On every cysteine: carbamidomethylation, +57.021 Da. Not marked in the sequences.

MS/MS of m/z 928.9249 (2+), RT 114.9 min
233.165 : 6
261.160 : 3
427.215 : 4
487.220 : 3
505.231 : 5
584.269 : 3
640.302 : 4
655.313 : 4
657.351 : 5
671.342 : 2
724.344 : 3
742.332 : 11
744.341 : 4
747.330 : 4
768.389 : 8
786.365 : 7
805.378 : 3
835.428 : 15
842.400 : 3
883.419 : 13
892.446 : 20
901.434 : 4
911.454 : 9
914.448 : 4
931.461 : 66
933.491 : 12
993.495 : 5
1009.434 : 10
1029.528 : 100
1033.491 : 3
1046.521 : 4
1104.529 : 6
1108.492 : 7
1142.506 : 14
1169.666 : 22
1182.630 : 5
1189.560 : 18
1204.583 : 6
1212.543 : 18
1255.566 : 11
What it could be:
1) FIEDYCPPPYEAIDK | 0.90
Chemical formula: C86H121N17O27S; Intensity explained: 35%; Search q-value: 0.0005; Order taken from the database: F1-I2, E3-D4, P9-K15
Peak annotations: 233.165 (a2); 261.160 (b2); 487.220 (b4-H2O); 505.231 (b4); 584.269 (internal PPPYE); 655.313 (internal PPPYEA); 671.342 (internal PPYEAI); 835.428 (y7); 1029.528 (y9); 1189.560 (y10)

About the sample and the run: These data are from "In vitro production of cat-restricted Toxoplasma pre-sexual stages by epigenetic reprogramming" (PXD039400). Organisms in this study: Homo sapiens and Toxoplasma gondii RH. Experimental condition: strain: RH AP2XII-1 mAID / AP2XI-2 mAID; material: infected human foreskin fibroblast cells; genotype: AP2XII-1 and AP2XI-2 conditional double knockdown (auxin-inducible degron); treatment: indole-3-acetic acid (AP2 depletion); time: 48 h; medium: DMEM with 10% fetal bovine serum. Protease used: trypsin. Instrument for these spectra: Q Exactive HF.